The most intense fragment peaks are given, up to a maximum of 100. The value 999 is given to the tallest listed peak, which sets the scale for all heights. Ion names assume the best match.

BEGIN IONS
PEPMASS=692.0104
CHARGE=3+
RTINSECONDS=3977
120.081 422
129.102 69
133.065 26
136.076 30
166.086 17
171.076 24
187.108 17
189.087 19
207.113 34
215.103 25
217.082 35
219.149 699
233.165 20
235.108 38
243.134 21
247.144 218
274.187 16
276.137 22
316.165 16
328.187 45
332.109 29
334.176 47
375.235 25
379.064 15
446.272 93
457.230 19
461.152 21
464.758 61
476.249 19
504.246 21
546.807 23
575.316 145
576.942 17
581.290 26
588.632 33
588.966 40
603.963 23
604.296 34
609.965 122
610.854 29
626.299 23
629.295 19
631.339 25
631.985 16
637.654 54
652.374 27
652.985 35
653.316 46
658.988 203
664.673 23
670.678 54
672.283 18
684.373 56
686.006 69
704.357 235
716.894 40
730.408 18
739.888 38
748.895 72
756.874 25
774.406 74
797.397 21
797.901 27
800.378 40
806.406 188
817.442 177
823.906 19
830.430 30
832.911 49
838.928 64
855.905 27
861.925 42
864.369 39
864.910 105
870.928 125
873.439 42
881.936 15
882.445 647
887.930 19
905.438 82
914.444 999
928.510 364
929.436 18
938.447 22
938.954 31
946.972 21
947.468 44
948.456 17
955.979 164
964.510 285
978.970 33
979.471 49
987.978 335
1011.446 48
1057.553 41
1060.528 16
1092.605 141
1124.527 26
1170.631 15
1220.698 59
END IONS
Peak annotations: imm(F) (120.081) | internal SE-CO (189.087) | internal FS-CO (207.113) | internal SE (217.082) | a2 (219.149) | internal FS (235.108) | internal LE (243.134) | b2 (247.144) | y2 (274.187) | internal M[+15.9949]K (276.137) | b3-H2O (316.165) | internal SED (332.109) | b3 (334.176) | y3 (375.235) | y4 (446.272) | internal SEDE (461.152) | y9++ (546.807) | y5 (575.316) | y15+++ (609.965) | y10++ (610.854) | b10++ (629.295) | y11-CH4SO++ (652.374) | y16+++ (658.988) | precursor-CH4SO+++ (670.678) | y11++ (684.373) | precursor-H2O+++ (686.006) | y6 (704.357) | y12-CH4SO++ (716.894) | y12-H2O++ (739.888) | y12++ (748.895) | y13-CH4SO++ (774.406) | y13-H2O++ (797.397) | y13-H2O++ M+1 (797.901) | y13++ (806.406) | y7 (817.442) | y14-CH4SO++ (838.928) | y14-H2O++ (861.925) | y14++ (870.928) | y15-CH4SO++ (882.445) | y15-H2O++ (905.438) | y15++ (914.444) | y16-CH4SO++ (955.979) | y8 (964.510) | b16++ (978.970) | y16-NH3++ (979.471) | y16++ (987.978) | y9 (1092.605) | y10 (1220.698)
Candidates:
* VFSEDEM[+15.9949]KKFLEEATRV	0.99
PTMs: oxidation on M7
Mass error: +0.2 ppm
Intensity explained: 77%
Source protein: Carbamoyl-phosphate synthase [ammonia], mitochondrial (CPS1, P31327)
Protein positions: 1142-1158
Taxon: Homo sapiens
Neutral mass: 2073.009 Da
Order not fixed by the main ion series: none
Another precursor seems to contribute: VDLEPTVIDEVR [z=2] - b2 (215.103) | b3 (328.187) | b4 (457.230) | y5 (631.339) | y6 (730.408) | y8 (928.510) | y9 (1057.553) | y10 (1170.631)

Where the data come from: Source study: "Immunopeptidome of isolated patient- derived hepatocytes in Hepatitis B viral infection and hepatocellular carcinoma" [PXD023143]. Sample species: Homo sapiens. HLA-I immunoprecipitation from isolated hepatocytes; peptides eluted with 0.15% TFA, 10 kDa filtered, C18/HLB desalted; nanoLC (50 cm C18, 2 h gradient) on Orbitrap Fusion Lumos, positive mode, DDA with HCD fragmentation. Experimental condition: extract: HLA-I bound peptides (immunoprecipitation). The peptides under study were measured in the absence of a protease digestion step. Mass spectrometer Orbitrap Fusion Lumos, fragmentation HCD.